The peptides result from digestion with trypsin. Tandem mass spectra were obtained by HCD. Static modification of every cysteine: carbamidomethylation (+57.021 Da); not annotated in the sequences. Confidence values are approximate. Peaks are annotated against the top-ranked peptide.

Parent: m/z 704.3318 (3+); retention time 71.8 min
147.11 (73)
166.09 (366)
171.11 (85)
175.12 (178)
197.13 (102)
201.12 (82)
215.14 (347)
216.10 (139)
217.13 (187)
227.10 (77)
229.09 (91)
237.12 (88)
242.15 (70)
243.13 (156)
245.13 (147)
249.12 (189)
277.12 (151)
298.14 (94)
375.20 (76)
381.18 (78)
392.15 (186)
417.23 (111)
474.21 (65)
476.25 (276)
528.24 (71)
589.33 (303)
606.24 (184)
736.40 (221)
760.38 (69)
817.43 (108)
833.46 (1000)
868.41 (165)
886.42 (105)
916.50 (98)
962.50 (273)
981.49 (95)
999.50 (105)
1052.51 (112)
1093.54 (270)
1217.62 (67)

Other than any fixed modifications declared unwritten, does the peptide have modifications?
None to report.

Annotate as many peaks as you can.
| m/z | ion |
|---|---|
| 175.12 | y1 |
| 375.20 | y3 |
| 476.25 | y4 |
| 589.33 | y5 |
| 736.40 | y6 |
| 833.46 | y7 |
| 417.23 | y7 2+ |
| 962.50 | y8 |
| 1093.54 | y9 |
| 277.12 | b2 |
| 392.15 | b3 |
| 606.24 | b5 |
| 249.12 | a2 |
| 197.13 | internal LT-H2O |
| 215.14 | internal LT |
| 217.13 | internal PF-CO |
| 227.10 | internal EP |
| 229.09 | internal NN |
| 245.13 | internal PF |

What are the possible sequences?
  FEDVDINNAMEPFLTAER - secure, 99%

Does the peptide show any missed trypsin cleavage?
There are none.

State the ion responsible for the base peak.
Ion y7 is the peak at m/z 833.46: the last 7 residues (PFLTAER), charge 1+.

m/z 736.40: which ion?
The ion y6 gives the peak at m/z 736.40; it corresponds to the last 6 residues (FLTAER), charge 1+.

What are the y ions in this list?
y1, y3, y4, y5, y6, y7, y8 and y9.